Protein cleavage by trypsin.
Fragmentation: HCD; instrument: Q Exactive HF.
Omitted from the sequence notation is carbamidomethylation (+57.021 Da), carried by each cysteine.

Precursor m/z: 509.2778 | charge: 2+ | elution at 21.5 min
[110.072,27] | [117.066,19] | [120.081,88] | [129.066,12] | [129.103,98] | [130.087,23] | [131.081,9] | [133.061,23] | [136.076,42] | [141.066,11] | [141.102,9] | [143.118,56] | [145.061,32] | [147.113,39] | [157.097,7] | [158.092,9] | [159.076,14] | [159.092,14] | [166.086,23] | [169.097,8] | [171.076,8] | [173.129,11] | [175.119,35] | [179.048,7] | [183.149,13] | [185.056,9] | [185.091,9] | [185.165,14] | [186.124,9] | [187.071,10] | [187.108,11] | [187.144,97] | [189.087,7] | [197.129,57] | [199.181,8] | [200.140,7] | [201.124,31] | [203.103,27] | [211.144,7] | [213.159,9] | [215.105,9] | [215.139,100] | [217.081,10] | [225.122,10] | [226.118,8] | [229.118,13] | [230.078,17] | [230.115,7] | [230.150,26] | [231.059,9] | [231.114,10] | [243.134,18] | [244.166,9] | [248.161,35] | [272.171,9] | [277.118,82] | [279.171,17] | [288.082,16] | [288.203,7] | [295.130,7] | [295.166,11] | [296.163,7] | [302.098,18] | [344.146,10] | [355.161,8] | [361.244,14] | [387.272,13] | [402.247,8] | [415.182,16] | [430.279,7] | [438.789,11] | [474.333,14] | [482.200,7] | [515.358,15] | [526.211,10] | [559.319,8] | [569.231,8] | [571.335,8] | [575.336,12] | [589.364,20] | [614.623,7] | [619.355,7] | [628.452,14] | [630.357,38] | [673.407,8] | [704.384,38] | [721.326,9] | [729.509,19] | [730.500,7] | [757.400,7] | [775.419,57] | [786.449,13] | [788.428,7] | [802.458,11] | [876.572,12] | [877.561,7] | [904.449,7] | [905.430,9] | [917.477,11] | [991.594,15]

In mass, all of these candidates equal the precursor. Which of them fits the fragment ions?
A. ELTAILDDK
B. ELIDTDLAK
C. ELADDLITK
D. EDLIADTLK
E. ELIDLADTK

The answer is C, ELADDLITK. b and y ions that find a matching peak: 3 for A, 3 for B, 8 for C, 2 for D and 4 for E.

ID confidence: confident, 99%
Peaks accounted for: y1 at 147.113, y2 at 248.161, y3 at 361.244, y4 at 474.333, y5 at 589.364, y6 at 704.384, y7 at 775.419, b2 at 243.134, y1-H2O at 129.103, y1-NH3 at 130.087, y2-H2O at 230.150, y7-H2O at 757.400, b2-H2O at 225.122, b3-H2O at 296.163, b5-H2O at 526.211, a2 at 215.139, ADD internal at 302.098, DDL internal at 344.146, LADD internal at 415.182